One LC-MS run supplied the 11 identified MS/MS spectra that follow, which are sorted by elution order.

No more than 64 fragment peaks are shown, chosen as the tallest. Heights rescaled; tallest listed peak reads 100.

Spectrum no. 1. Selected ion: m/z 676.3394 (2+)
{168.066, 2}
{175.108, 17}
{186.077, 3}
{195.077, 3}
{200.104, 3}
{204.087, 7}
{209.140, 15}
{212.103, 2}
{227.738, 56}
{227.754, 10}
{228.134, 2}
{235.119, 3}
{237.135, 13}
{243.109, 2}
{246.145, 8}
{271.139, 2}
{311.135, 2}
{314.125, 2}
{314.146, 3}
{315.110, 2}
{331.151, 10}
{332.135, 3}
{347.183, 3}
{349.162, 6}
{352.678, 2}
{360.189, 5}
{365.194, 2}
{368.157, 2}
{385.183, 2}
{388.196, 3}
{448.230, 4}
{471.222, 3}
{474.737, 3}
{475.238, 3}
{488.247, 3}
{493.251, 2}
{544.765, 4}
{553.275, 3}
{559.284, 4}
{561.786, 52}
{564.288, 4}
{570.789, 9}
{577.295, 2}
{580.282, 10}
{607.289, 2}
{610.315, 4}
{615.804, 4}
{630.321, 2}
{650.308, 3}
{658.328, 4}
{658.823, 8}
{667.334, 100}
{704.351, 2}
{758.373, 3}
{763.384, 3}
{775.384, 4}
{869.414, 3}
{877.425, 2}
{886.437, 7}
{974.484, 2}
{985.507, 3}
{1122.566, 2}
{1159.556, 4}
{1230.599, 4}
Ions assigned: y5 493.251, y7 +GG 607.289, y8 +R 763.384, y10 +GG 877.425, b5 475.238, b14-H2O 1159.556, b14-H2O²⁺ 580.282, prec-H2O²⁺ 667.334
Putative peptide: GGGFRGGRGGGGGFR
Match confidence: 90%
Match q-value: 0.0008

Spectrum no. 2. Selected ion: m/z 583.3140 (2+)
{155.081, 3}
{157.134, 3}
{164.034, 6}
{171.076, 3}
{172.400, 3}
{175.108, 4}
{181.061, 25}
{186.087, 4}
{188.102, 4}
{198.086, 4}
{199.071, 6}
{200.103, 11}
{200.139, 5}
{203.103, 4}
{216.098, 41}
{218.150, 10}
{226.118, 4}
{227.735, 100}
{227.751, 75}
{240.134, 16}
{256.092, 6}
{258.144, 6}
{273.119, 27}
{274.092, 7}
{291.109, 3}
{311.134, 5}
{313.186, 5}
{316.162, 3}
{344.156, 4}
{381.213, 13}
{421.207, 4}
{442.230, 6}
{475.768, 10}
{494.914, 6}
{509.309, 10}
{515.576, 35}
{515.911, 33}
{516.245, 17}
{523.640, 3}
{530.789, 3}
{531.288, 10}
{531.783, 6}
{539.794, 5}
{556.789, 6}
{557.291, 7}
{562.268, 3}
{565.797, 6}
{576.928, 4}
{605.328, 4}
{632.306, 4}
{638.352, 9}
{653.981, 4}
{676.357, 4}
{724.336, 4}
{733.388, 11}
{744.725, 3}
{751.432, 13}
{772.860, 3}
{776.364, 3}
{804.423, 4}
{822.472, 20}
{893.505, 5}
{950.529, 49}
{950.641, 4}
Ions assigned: y2 +AK 218.150, y3 +Y 381.213, y4 +K 509.309, y5 +E 638.352, y6 +L 751.432, y7 +A 822.472, y8 +A 893.505, y9 +G 950.529, y9²⁺ 475.768, y10²⁺ +Q 539.794, b2 +SQ 216.098, b3 +G 273.119, b4 +A 344.156, y2-H2O 200.139, y10-H2O²⁺ 530.789, y10-NH3²⁺ 531.288, b2-H2O 198.086, b2-NH3 199.071, b3-NH3 256.092, a2 188.102, a4 316.162, internal GAA 200.103, internal GAAL 313.186, internal EKY 421.207
Putative peptide: SQGAALEKYAK
Match confidence: 99%
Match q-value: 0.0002

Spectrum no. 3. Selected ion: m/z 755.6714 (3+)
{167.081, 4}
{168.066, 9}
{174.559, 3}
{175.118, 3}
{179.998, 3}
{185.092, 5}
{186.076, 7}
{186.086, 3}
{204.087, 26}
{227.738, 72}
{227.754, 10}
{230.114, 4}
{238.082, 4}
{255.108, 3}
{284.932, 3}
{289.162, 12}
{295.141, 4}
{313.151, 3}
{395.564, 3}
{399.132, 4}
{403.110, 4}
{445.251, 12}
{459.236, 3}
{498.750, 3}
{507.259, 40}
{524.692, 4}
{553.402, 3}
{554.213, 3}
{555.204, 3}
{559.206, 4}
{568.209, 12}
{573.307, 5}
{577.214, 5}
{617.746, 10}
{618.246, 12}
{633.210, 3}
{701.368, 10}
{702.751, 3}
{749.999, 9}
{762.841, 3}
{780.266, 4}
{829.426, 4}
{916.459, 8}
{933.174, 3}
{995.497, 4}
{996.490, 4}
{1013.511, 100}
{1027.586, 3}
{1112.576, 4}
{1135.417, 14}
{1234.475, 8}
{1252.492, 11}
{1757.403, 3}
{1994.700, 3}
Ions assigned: y1 +R 175.118, y3 +GG 289.162, y5 +GV 445.251, y6 +Q 573.307, y7 +Q 701.368, y8 +Q 829.426, y9 +S 916.459, y10 +P 1013.511, y10²⁺ 507.259, y11 +V 1112.576, b7 780.266, b12 1252.492, y10-H2O 995.497, y10-NH3 996.490, y10-NH3²⁺ 498.750, b3-NH3 403.110, b6-H2O 633.210, b11-H2O 1135.417, b12-H2O 1234.475, prec-NH3³⁺ 749.999, internal PS-H2O 167.081, internal PS 185.092, internal QG 186.086, internal TQ 230.114, internal PSQ-H2O 295.141, internal PSQ 313.151
Putative peptide: QMC(+57.02)SGSETQGSVPSQQQGVGGR
Match confidence: 90%
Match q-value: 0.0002

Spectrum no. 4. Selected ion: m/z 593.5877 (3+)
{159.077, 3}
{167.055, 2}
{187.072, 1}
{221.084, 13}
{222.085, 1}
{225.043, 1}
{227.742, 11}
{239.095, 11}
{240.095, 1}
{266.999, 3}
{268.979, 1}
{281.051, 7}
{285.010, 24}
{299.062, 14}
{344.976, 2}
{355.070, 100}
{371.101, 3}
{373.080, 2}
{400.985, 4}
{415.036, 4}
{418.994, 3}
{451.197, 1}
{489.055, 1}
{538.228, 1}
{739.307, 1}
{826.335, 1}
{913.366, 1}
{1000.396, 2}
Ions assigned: y4 451.197, y5 +S 538.228, y7 +SN 739.307, y8 +S 826.335, y9 +S 913.366, y10 +S 1000.396, b2 +DA 187.072, a2 159.077
Putative peptide: DAYGTASLSSSSNSGSC(+57.02)K
Match confidence: 90%
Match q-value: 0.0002

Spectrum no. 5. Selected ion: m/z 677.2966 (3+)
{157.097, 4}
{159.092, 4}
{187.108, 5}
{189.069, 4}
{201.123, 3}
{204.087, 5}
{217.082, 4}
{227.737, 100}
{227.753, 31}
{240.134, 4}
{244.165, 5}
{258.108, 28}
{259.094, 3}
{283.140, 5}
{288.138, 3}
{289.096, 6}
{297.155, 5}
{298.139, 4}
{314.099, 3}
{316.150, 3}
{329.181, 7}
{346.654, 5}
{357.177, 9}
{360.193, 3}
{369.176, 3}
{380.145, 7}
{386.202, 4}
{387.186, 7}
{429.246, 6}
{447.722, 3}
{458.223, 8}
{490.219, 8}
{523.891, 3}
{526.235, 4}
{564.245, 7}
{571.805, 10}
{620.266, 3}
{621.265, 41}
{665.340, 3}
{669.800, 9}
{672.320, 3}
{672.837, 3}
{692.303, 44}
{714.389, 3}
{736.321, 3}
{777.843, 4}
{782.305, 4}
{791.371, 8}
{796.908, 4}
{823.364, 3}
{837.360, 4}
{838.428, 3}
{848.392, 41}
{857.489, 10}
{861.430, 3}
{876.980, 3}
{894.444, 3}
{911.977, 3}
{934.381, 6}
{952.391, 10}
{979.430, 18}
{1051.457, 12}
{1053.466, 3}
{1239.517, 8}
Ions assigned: y4 564.245, y5 +G 621.265, y6 +A 692.303, y6²⁺ 346.654, y7 +V 791.371, y8 +G 848.392, y9 +M 979.430, y9²⁺ 490.219, y15²⁺ 837.360, b3 +AAD 258.108, b4 +V 357.177, b5 +T 458.223, b7 +YD 736.321, b9 +SE 952.391, b10 +V 1051.457, b12 +MG 1239.517, y3-H2O 386.202, y3-NH3 387.186, b9-H2O 934.381, a4 329.181, internal GV 157.097, internal MG 189.069, internal VT 201.123, internal SE 217.082, internal VMG 288.138, internal C(+57.02)Q 289.096, internal DVT-H2O 298.139, internal DVT 316.150, internal TYD 380.145
Putative peptide: AADVTYDSEVMGVAGC(+57.02)QEK
Match confidence: 99%
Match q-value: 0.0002

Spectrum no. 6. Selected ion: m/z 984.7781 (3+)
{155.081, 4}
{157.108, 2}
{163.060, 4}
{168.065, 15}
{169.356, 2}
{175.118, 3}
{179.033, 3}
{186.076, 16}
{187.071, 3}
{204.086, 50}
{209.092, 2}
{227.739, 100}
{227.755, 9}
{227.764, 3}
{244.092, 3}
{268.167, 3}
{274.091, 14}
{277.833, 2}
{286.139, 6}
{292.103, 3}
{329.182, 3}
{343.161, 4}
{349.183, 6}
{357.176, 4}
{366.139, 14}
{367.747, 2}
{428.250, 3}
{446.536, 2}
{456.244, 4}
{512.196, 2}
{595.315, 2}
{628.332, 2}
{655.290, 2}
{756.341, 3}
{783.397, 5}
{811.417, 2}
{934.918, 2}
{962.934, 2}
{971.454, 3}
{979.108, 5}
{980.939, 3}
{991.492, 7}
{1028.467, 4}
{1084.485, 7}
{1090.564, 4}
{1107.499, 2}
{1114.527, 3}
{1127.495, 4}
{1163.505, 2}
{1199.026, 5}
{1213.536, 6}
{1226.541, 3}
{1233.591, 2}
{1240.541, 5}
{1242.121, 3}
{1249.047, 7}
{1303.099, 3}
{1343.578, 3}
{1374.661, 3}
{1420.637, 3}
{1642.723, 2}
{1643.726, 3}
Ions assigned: y1 +R 175.118, y3 +SS 349.183, y5 +FV 595.315, y7 +ST 783.397, y10 +GED 1084.485, y11 +E 1213.536, y15 1642.723, y20²⁺ 1127.495, y23²⁺ +TAA 1249.047, b3 +IGD 286.139, b4 +A 357.176, b5 +V 456.244, b7 +TA 628.332, b15²⁺ 756.341, b18²⁺ +VEE 934.918, y1-H2O 157.108, y23-NH3²⁺ 1240.541, a4 329.182, a5 428.250, prec-NH3³⁺ 979.108, y15+i 1643.726
Putative peptide: IGDAVTAASWNHSSNVEEGEDSTFVSSR
Match confidence: 90%
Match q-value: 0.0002

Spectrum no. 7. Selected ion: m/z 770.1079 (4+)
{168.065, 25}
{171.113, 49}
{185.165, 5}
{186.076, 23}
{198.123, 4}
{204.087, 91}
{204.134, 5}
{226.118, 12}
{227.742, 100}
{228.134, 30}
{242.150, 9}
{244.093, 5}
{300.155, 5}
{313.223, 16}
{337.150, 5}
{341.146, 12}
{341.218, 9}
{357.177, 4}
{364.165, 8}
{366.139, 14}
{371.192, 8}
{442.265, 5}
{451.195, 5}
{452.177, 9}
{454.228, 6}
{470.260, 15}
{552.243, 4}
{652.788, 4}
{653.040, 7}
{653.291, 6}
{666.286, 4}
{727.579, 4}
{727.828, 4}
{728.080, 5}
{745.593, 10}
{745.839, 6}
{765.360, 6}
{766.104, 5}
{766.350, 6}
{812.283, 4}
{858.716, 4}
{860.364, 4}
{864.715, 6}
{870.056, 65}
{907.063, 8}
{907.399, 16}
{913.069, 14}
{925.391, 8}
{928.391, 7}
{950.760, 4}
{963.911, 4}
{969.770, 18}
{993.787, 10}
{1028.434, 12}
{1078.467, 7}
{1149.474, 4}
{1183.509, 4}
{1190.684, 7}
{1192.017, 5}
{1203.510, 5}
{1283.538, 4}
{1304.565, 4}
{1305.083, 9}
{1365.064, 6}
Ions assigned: y2 +GK 204.134, y3 +C(+57.02) 364.165, y4 +S 451.195, y5 +T 552.243, y6 +N 666.286, y7 +V 765.360, y8 +C(+57.02) 925.391, y10 +SH 1149.474, y16²⁺ 928.391, y17²⁺ +A 963.911, y18²⁺ +E 1028.434, y21²⁺ +DLV 1192.017, y23³⁺ +PQ 870.056, y24³⁺ +E 913.069, y25³⁺ +L 950.760, y26³⁺ +G 969.770, y26⁴⁺ 727.579, b2 +VA 171.113, b3 +G 228.134, b4 +L 341.218, b5 +E 470.260, y21-NH3²⁺ 1183.509, a4 313.223, a5 442.265, internal AGL 242.150, internal GLE 300.155, internal PQD 341.146, internal QDL 357.177, internal AGLE 371.192, internal PQDL 454.228, y26⁴⁺+i 727.828, y26⁴⁺+2i 728.080
Putative peptide: VAGLEPQDLVEAHGTFYTSHC(+57.02)VNTSC(+57.02)GK
Match confidence: 99%
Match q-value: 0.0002

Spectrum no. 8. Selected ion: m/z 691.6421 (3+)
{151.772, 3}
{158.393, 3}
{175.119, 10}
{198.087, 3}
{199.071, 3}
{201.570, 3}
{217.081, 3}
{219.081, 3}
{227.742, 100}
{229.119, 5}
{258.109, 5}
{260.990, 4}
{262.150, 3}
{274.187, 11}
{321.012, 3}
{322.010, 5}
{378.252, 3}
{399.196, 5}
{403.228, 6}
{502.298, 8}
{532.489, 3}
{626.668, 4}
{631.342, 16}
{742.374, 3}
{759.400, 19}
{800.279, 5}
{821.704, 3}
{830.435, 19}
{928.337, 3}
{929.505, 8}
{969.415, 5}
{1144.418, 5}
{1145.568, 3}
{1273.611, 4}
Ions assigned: y1 +R 175.119, y2 +V 274.187, y3 +E 403.228, y4 +V 502.298, y5 +E 631.342, y6 +Q 759.400, y7 +A 830.435, y8 +V 929.505, y10 +SE 1145.568, b7 800.279, b9 +GA 928.337, b11 +SE 1144.418, y6-NH3 742.374, b3-H2O 258.109, internal SE-H2O 199.071, internal SE 217.081, internal SM 219.081, internal EV 229.119
Putative peptide: TSSMMMMGASEVAQEVEVR
Match confidence: 99%
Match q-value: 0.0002

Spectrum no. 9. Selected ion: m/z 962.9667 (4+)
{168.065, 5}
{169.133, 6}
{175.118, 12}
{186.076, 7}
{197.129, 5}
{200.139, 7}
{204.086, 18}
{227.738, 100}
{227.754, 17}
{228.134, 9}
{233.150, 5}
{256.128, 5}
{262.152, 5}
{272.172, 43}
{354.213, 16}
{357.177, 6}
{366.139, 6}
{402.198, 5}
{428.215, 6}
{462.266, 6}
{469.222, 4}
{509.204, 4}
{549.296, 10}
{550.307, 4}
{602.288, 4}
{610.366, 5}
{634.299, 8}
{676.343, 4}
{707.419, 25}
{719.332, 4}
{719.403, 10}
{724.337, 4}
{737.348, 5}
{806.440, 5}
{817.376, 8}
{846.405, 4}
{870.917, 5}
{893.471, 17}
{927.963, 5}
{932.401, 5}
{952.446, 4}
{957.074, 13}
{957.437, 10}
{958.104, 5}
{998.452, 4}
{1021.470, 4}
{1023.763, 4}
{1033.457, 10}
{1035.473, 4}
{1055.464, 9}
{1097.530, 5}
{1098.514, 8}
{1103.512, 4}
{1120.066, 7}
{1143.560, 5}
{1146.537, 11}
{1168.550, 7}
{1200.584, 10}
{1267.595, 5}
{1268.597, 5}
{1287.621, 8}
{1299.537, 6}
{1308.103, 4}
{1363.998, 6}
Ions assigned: y1 +R 175.118, y2 +S 262.152, y4 +SL 462.266, y5 +S 549.296, y7 +GI 719.403, y8 +S 806.440, y9 +S 893.471, y11 +SY 1143.560, y12 +G 1200.584, y13 +S 1287.621, y23²⁺ 1120.066, b4 402.198, b7 +SFT 737.348, b3-H2O 256.128, b7-H2O 719.332, b8-NH3 817.376
Putative peptide: SSVQSFTPSPVEYNSPGLSSNSPVLSGSYSSGISSLSR
Match confidence: 90%
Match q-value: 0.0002

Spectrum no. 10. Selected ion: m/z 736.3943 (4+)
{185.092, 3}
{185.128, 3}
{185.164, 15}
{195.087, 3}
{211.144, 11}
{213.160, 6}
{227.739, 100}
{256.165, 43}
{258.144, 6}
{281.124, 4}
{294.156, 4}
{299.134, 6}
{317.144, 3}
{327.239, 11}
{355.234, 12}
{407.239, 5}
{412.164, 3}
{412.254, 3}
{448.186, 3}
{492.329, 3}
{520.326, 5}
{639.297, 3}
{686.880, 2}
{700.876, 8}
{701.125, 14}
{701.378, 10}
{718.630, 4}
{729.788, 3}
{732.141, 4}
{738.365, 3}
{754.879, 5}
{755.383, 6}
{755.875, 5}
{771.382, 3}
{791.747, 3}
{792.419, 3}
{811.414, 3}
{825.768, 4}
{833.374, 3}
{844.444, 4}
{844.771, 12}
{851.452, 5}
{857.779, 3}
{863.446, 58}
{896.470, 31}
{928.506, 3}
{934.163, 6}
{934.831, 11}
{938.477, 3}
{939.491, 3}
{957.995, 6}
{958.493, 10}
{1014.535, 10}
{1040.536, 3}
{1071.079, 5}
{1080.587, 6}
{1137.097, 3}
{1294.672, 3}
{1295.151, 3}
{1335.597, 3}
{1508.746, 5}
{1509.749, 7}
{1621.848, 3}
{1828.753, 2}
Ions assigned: y5 639.297, y6 +V 738.365, y7 +L 851.452, y8 +S 938.477, y13 1508.746, y13²⁺ 754.879, y14 +L 1621.848, y14²⁺ 811.414, y17²⁺ +GHV 957.995, y18²⁺ +I 1014.535, y19²⁺ +I 1071.079, y21³⁺ +TM 791.747, y23³⁺ +GT 844.444, y24²⁺ +G 1294.672, y24³⁺ 863.446, y25³⁺ +V 896.470, y26³⁺ +L 934.163, y26⁴⁺ 700.876, y27⁴⁺ +A 718.630, b3 +AAL 256.165, b4 +V 355.234, b5 +G 412.254, y2-H2O 258.144, a4 327.239, prec-NH3⁴⁺ 732.141, internal AL 185.128, internal LV-CO 185.164, internal GH 195.087, internal LP 211.144, internal LV 213.160, internal GHV 294.156, internal GGTT 317.144, internal IGHV 407.239, y26⁴⁺+i 701.125, y26⁴⁺+2i 701.378, y13²⁺+i 755.383, y23³⁺+i 844.771, y17²⁺+i 958.493, y13+i 1509.749
Putative peptide: AALVGGTTMIIGHVLPDKETSLVEAYEK
Match confidence: 99%
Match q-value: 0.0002

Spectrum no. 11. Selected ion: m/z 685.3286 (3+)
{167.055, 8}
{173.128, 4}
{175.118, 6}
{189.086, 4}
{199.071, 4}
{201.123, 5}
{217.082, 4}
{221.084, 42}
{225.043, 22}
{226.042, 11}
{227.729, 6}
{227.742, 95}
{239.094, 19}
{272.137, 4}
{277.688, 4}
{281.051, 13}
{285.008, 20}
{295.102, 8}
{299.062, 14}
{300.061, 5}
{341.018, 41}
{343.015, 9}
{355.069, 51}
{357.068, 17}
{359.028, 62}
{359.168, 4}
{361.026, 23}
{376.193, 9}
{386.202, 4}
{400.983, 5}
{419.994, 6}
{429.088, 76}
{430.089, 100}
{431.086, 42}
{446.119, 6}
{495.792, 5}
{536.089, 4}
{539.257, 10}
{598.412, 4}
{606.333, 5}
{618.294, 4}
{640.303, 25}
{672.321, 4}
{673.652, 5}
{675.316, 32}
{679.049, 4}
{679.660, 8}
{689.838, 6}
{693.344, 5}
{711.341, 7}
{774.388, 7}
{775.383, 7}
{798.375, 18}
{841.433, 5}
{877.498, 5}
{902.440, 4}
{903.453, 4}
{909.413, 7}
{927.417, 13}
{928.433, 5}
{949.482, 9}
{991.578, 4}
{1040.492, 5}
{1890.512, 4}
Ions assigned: y1 +R 175.118, y3 +SN 376.193, y4 +Y 539.257, y5 +T 640.303, y6 +A 711.341, y7 +S 798.375, y8 +E 927.417, y9 +L 1040.492, y16²⁺ 902.440, b6 693.344, y2-NH3 272.137, y3-NH3 359.168, y8-H2O 909.413
Putative peptide: YSESLLFSSLESATYSNR
Match confidence: 90%
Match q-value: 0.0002

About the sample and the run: Proteins were digested with trypsin. Fragmentation: HCD.